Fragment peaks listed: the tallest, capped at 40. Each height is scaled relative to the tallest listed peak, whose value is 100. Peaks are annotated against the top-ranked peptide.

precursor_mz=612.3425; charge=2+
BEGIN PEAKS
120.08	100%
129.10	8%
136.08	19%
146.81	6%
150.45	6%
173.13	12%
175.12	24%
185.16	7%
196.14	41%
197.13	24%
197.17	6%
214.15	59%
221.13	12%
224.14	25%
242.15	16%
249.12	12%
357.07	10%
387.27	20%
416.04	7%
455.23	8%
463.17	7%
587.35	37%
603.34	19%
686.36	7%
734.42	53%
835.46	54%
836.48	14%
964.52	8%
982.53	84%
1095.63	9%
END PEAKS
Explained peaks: 175.12 (y1 +R) | 387.27 (y3 +LV) | 587.35 (y5 +AE) | 734.42 (y6 +F) | 835.46 (y7 +T) | 982.53 (y8 +F) | 1095.63 (y9 +L) | 242.15 (b2 +QL) | 964.52 (y8-18) | 224.14 (b2-18) | 214.15 (a2) | 603.34 (precursor-18^2) | 221.13 (internal FT-28) | 249.12 (internal FT) | 120.08 (Imm-F)
Possible peptides:
1. QLFTFAELVR - confident, 99%
Elemental formula: C58H90N14O15
Calculated mass: 1222.6710 Da
Mass error: -0.5 ppm
Explained intensity: 75%
Stretches of unproven order: A6-E7, L8-V9

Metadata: The sample was digested using trypsin. The instrument in this experiment was Q Exactive HF.